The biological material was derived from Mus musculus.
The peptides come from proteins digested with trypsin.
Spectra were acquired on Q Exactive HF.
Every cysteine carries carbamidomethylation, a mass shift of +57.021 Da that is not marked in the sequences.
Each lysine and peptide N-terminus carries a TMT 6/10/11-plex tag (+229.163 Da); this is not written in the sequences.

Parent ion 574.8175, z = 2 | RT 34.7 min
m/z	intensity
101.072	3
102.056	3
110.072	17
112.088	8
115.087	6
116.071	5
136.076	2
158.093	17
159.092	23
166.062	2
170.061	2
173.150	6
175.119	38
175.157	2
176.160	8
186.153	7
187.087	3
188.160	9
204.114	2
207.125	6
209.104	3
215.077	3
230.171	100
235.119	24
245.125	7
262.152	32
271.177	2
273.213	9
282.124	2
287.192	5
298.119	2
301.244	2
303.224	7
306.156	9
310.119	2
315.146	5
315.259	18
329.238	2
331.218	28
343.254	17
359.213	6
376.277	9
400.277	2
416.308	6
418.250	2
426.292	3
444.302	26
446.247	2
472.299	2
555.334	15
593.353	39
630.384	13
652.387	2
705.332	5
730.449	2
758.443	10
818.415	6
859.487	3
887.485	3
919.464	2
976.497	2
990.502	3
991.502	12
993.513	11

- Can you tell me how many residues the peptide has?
  The peptide is 7 residues long.

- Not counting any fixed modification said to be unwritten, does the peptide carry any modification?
  None to report.

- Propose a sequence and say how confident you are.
  TIWQESR (almost certain)

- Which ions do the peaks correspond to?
  101.072 → imm(Q)
102.056 → imm(E)
112.088 → imm(R-NH3)
158.093 → y1-NH3
159.092 → imm(W)
175.119 → y1
230.171 → tag ion
245.125 → y2-NH3
262.152 → y2
303.224 → a1
331.218 → b1
416.308 → a2
426.292 → b2-H2O
444.302 → b2
630.384 → b3
705.332 → y5
730.449 → a4
758.443 → b4
818.415 → y6
859.487 → a5
887.485 → b5

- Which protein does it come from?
  1-phosphatidylinositol 4,5-bisphosphate phosphodiesterase delta-1 (Plcd1, Q8R3B1), residues 50 to 56.

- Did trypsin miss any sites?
  The peptide contains none.

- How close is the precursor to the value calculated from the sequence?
  Theoretical m/z 574.8167; mass error +1.4 ppm.